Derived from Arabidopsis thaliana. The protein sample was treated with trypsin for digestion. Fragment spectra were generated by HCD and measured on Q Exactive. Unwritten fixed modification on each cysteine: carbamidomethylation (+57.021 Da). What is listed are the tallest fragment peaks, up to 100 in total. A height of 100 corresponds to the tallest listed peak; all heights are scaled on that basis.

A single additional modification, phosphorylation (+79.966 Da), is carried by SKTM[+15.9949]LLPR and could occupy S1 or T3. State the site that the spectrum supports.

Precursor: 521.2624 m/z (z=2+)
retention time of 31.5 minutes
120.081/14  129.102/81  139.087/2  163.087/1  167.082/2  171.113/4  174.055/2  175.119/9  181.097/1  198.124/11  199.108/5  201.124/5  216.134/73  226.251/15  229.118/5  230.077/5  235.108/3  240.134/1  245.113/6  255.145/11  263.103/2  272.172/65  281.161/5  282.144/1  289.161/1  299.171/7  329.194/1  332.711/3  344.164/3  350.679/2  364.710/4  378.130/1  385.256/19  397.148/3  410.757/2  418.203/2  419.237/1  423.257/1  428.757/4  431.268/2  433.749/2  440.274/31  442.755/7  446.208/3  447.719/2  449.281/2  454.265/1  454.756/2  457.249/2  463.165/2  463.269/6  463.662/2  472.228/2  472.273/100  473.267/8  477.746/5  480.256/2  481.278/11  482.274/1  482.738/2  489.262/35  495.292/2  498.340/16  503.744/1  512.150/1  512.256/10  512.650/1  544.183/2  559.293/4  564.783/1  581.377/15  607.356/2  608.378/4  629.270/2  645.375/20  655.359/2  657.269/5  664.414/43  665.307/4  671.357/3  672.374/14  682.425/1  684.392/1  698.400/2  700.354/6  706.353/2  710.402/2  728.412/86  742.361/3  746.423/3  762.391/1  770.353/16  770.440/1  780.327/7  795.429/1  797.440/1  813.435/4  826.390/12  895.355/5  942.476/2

Answer: T3 (SKT[+79.9663]M[+15.9949]LLPR). b2 at 216.134, y7++ at 477.746 and y6 at 826.390 can be explained by T3 but not by S1.

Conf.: 0.99
Fragment matches: 175.12 = y1, 272.17 = y2, 385.26 = y3, 498.34 = y4, 645.38 = y5, 826.39 = y6, 477.75 = y7++, 216.13 = b2, 397.15 = b3, 544.18 = b4, 657.27 = b5, 770.35 = b6, 255.15 = y2-NH3, 581.38 = y5-CH4SO, 728.41 = y6-H3PO4, 762.39 = y6-CH4SO, 364.71 = y6-H3PO4++, 428.76 = y7-H3PO4++, 198.12 = b2-H2O, 199.11 = b2-NH3, 299.17 = b3-H3PO4, 446.21 = b4-H3PO4, 559.29 = b5-H3PO4, 672.37 = b6-H3PO4, 706.35 = b6-CH4SO, 629.27 = a5, 742.36 = a6, 472.27 = p-H3PO4++, 489.26 = p-CH4SO++, 512.26 = p-H2O++